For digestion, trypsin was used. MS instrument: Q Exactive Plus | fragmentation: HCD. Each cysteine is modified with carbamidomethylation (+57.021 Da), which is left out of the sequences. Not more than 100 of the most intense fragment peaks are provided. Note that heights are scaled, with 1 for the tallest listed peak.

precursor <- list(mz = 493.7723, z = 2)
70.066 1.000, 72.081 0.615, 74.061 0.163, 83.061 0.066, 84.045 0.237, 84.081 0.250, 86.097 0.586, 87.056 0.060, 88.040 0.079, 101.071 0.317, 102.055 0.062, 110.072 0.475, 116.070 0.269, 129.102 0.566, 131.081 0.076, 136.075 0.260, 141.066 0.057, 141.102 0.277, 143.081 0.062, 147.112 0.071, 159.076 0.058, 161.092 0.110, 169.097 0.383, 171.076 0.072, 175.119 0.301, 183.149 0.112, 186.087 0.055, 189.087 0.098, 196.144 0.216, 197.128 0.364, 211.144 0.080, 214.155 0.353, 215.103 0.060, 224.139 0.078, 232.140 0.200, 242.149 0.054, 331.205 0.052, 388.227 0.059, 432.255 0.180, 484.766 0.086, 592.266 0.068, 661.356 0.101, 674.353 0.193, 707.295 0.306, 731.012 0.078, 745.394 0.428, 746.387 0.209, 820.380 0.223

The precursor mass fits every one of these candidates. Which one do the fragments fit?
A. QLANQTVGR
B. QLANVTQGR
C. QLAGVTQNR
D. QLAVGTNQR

Which one? A, QLANQTVGR. b and y ion matches: 7 for A, 5 for B, 4 for C and 4 for D.

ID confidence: 0.99
Ion assignments: y1 +R 175.119, y2 +G 232.140, y3 +V 331.205, y4 +T 432.255, y6 +NQ 674.353, y7 +A 745.394, b2 +QL 242.149, b2-H2O 224.139, a1 101.071, a2 214.155, p-H2O++ 484.766, V immonium 72.081, T immonium 74.061, Q-NH3 immonium 84.045, L/I immonium 86.097, N immonium 87.056